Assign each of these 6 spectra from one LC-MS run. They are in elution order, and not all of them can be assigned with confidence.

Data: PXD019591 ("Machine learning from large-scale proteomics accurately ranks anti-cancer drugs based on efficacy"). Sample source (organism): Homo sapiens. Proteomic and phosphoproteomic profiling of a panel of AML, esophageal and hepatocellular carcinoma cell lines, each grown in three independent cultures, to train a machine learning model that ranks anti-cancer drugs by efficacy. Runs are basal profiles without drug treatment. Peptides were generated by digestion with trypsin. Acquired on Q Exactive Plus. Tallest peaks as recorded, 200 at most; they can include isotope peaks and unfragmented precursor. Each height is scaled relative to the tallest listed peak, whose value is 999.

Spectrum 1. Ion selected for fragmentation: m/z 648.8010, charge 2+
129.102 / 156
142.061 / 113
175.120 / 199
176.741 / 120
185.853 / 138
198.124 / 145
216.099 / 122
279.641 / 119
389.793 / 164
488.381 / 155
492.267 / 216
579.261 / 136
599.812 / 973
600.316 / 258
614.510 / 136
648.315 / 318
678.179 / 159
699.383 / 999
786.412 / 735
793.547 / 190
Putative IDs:
1. SQS[Phospho]KSPTGTPAR (85%)
2. another sequence or form (15%)
Explained intensity: 63%; Source protein: Transformer-2 protein homolog alpha (TRA2A, Q13595)
Assignments:
- y(1), 175.12
- y(7), 699.38
- y(8), 786.41
- b(2), 216.10
- y(10)-H3PO4^2, 492.27
- p-H3PO4^2, 599.81
- p-H3PO4^2+i, 600.32

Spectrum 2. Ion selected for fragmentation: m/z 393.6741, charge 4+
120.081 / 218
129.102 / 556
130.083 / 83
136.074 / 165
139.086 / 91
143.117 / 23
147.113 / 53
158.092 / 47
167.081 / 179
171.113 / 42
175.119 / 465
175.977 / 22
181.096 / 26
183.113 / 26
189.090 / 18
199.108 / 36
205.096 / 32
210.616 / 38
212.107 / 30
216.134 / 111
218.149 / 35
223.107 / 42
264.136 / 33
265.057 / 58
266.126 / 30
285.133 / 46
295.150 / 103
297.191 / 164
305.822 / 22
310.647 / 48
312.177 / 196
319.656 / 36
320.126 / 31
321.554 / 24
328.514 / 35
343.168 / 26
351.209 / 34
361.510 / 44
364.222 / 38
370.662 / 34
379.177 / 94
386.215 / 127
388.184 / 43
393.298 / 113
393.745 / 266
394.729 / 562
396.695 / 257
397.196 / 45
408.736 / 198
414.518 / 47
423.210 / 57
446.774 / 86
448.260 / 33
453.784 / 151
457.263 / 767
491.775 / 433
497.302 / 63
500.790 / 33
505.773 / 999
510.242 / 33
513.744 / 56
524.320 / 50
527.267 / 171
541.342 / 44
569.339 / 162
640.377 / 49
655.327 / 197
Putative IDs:
1. SKSY[Phospho]SFHQSQHR (55%)
2. SKS[Phospho]YSFHQSQHR (35%)
Source protein: Periphilin-1 (PPHLN1, Q8NEY8)
Assignments under the best match:
- y(1), 175.12
- y(2), 312.18
- y(4), 527.27
- y(4)^2, 264.14
- y(5), 655.33
- y(6)^2, 396.70
- y(8)^2, 513.74
- b(2), 216.13
- y(1)-NH3, 158.09
- y(2)-NH3, 295.15
- y(3)-NH3, 423.21
- y(3)-NH3^2, 212.11
- y(4)-NH3, 510.24
- y(5)-NH3^2, 319.66
- y(6)-NH3^2, 388.18
- b(2)-NH3, 199.11
- imm F, 120.08
- imm Y, 136.07
- y(6)^2+i, 397.20

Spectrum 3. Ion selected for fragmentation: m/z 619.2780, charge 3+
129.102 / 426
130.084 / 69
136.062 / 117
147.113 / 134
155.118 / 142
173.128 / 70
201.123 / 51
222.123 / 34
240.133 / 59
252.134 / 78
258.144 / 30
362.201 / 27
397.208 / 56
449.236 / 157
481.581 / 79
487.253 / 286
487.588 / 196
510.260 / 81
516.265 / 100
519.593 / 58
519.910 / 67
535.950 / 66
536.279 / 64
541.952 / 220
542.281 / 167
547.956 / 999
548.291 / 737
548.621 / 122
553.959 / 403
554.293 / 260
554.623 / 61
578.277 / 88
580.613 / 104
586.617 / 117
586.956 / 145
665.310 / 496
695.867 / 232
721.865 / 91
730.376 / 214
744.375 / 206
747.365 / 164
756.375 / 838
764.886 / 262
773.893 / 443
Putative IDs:
1. LSS[Phospho]LRAS[Phospho]TSKSESSQK (35%)
2. LSS[Phospho]LRASTS[Phospho]KSESSQK (30%)
3. LSS[Phospho]LRAST[Phospho]SKSESSQK (20%)
Source protein: Small ribosomal subunit protein eS6 (RPS6, P62753)
Assignments under the best match:
- y(1), 147.11
- y(3), 362.20
- y(4), 449.24
- y(5), 578.28
- y(6), 665.31
- y(7)^2, 397.21
- b(2), 201.12
- y(1)-H2O, 129.10
- y(1)-NH3, 130.08
- y(2)-NH3, 258.14
- y(13)-H3PO4^2, 695.87
- a(2), 173.13
- p-H3PO4^3, 586.62
- p-H3PO4^3+i, 586.96

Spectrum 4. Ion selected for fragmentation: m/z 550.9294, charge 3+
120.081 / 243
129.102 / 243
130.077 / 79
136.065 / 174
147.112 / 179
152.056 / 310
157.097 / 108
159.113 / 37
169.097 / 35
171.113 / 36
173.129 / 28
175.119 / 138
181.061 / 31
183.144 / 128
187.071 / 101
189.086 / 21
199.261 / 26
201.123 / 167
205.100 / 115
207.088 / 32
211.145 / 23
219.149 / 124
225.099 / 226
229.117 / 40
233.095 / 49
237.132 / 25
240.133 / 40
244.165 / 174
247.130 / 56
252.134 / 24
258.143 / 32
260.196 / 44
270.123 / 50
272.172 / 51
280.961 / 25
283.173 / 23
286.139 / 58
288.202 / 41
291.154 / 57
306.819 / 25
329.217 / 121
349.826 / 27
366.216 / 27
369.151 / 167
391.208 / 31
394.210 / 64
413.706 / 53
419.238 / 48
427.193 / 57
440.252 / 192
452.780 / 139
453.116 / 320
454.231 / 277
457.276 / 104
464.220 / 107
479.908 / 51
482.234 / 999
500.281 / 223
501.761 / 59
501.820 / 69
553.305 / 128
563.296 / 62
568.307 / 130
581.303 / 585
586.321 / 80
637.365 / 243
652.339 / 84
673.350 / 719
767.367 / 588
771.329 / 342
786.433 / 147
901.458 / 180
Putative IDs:
1. HSSGIVADLSEQS[Phospho]LK (99%)
Explained intensity: 58%; Source protein: Protein phosphatase 1 regulatory subunit 7 (PPP1R7, Q15435)
Assignments:
- y(1), 147.11
- y(2), 260.20
- y(3), 427.19
- y(6), 771.33
- b(2), 225.10
- b(4), 369.15
- b(5), 482.23
- b(6), 581.30
- b(6)^2, 291.15
- b(7), 652.34
- b(8), 767.37
- y(1)-H2O, 129.10
- y(3)-H3PO4, 329.22
- y(4)-H3PO4, 457.28
- y(5)-H3PO4, 586.32
- y(6)-H3PO4, 673.35
- y(7)-H3PO4, 786.43
- y(8)-H3PO4, 901.46
- b(2)-H2O, 207.09
- b(5)-H2O, 464.22
- b(6)-H2O, 563.30
- a(6), 553.31
- internal GI, 171.11
- internal LS-CO, 173.13
- internal AD, 187.07
- internal LS, 201.12
- internal DL, 229.12
- internal SGI-H2O, 240.13
- internal SGI, 258.14
- internal VAD, 286.14

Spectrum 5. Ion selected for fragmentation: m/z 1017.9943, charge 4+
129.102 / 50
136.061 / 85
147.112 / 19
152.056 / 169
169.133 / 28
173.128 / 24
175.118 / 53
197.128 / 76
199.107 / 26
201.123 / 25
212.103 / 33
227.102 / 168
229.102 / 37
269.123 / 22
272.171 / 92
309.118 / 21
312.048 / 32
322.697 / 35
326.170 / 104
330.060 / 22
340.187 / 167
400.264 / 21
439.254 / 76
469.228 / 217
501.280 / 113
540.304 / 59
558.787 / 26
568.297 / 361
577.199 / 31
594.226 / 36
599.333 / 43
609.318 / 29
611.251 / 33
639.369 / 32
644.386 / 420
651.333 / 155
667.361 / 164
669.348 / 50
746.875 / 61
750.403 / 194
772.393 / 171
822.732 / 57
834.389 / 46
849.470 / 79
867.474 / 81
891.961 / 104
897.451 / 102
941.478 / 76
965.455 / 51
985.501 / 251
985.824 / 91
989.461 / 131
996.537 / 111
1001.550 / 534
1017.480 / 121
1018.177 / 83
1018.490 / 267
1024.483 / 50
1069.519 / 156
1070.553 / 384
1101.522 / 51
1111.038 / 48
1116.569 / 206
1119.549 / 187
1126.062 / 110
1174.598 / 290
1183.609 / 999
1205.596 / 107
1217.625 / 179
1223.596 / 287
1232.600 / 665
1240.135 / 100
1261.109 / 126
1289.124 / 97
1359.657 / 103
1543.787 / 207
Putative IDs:
1. VPEIEVTVEGPNNNNPQTSAVRT[Phospho]PTQTNGSNVPFKPR (35%)
2. VPEIEVTVEGPNNNNPQTS[Phospho]AVRTPTQTNGSNVPFKPR (25%)
3. VPEIEVTVEGPNNNNPQTSAVRTPT[Phospho]QTNGSNVPFKPR (10%)
4. VPEIEVTVEGPNNNNPQT[Phospho]SAVRTPTQTNGSNVPFKPR (10%)
5. another sequence or form (20%)
Source protein: General transcription factor II-I (GTF2I, P78347)
Assignments under the best match:
- y(1), 175.12
- y(2), 272.17
- y(3), 400.26
- y(5), 644.39
- y(5)^2, 322.70
- y(9), 1001.55
- y(9)^2, 501.28
- y(20)^2, 1119.55
- y(23)^2, 1289.12
- b(2), 197.13
- b(3), 326.17
- b(4), 439.25
- b(5), 568.30
- b(6), 667.36
- b(8), 867.47
- y(20)-H3PO4^2, 1070.55
- y(20)-NH3^2, 1111.04
- y(22)-NH3^2, 1223.60
- y(23)-H3PO4^2, 1240.14
- b(7)-H2O, 750.40
- b(8)-H2O, 849.47
- a(2), 169.13
- a(5), 540.30
- a(6), 639.37
- internal VT-CO, 173.13
- internal PT, 199.11
- internal VT, 201.12
- internal PN, 212.10
- internal PE, 227.10
- internal GPN, 269.12
- internal PEI, 340.19
- internal PEIE, 469.23

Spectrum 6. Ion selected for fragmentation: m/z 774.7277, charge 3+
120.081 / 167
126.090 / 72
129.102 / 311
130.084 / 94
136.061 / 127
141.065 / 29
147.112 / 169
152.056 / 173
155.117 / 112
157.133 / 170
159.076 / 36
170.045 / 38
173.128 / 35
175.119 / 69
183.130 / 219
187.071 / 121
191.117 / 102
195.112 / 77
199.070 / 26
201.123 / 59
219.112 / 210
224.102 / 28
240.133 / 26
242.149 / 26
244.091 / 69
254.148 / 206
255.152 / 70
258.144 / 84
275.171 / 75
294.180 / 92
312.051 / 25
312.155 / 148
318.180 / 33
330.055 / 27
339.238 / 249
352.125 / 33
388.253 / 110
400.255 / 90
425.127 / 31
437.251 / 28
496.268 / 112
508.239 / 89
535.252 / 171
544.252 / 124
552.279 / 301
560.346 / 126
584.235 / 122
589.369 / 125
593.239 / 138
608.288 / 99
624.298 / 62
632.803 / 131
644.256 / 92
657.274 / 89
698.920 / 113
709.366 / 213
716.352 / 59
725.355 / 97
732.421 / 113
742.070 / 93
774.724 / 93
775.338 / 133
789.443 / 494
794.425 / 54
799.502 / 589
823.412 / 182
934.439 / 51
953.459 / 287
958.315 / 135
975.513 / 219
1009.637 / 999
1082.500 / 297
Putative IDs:
1. S[Phospho]RSESDSEKVQPLPISTIIR (55%)
2. SRSES[Phospho]DSEKVQPLPISTIIR (20%)
3. SRS[Phospho]ESDSEKVQPLPISTIIR (10%)
4. another sequence or form (15%)
Source protein: E3 ubiquitin-protein ligase MSL2 (MSL2, Q9HCI7)
Assignments under the best match:
- y(1), 175.12
- y(5), 589.37
- y(7), 799.50
- y(7)^2, 400.26
- y(9), 1009.64
- b(8), 958.32
- b(10)^2, 593.24
- b(11)^2, 657.27
- y(10)-H2O^2, 560.35
- b(6)-H3PO4, 644.26
- b(10)-H3PO4^2, 544.25
- b(10)-H2O^2, 584.24
- b(11)-H3PO4^2, 608.29
- p-H3PO4^3, 742.07
- p^3, 774.72